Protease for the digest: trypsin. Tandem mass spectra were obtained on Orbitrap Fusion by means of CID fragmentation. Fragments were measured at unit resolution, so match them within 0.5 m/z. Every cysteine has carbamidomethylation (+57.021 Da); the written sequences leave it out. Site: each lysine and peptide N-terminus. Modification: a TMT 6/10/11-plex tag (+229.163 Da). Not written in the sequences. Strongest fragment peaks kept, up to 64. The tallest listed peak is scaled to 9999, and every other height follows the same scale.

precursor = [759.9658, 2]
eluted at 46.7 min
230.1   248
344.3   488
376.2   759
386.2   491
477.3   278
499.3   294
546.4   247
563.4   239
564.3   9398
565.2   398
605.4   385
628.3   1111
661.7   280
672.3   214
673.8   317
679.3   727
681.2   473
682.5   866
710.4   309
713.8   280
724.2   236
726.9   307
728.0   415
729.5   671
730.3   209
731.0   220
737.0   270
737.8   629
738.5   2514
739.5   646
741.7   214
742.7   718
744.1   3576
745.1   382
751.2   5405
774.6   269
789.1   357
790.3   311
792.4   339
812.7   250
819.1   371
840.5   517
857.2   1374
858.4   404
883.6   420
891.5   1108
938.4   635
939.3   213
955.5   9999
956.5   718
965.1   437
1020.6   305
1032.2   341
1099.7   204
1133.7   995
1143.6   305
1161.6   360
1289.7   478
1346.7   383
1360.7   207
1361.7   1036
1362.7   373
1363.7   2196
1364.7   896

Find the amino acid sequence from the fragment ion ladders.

Since the precursor at m/z 759.9658 has charge 2+, its neutral mass is 1517.917 Da.

Beginning at water plus a proton (19.018), read the y ions from the C-terminus:
y1 376.2: +357.2 = K(+229.16)
y2 477.3: +101.1 = T
y3 564.3: +87.0 = S
y4 679.3: +115.0 = D
y5 792.4: +113.1 = L/I
y6 891.5: +99.1 = V
y7 1020.6: +129.1 = E
y8 1133.7: +113.1 = L/I
From the end of the y ladder to the whole peptide (MH+): 385.2 = R with the terminal +229.16

b ions, from the N-terminus, starting at a proton (1.007):
b1 386.2: +385.2 = R with the terminal +229.16
b2 499.3: +113.1 = L/I
b3 628.3: +129.0 = E
b5 840.5: +212.2 = a gap (could be D + P, or L/I + V, in either order)
b6 955.5: +115.0 = D
b8 1143.6: +188.1 = a gap (could be G + M, or S + T, in either order)
The whole peptide (MH+ - H2O) lies 357.3 above the last b ion, matching K(+229.16)

The matched sequence, RLEVLDSTK, has a theoretical mass of 1517.918 Da. Telling L from I takes more than these masses.

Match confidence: almost certain
Peak annotations: {"y_1": 376.2, "b_1": 386.2, "y_2": 477.3, "b_2": 499.3, "y_3-H2O": 546.4, "y_3": 564.3, "y_3 isotope": 565.2, "b_3": 628.3, "y_4": 679.3, "b_4-NH3": 710.4, "prec-H2O 2+": 751.2, "y_5": 792.4, "b_5": 840.5, "y_6": 891.5, "b_6-NH3": 938.4, "b_6-NH3 isotope": 939.3, "b_6": 955.5, "b_6 isotope": 956.5, "y_7": 1020.6, "y_8": 1133.7, "b_8": 1143.6}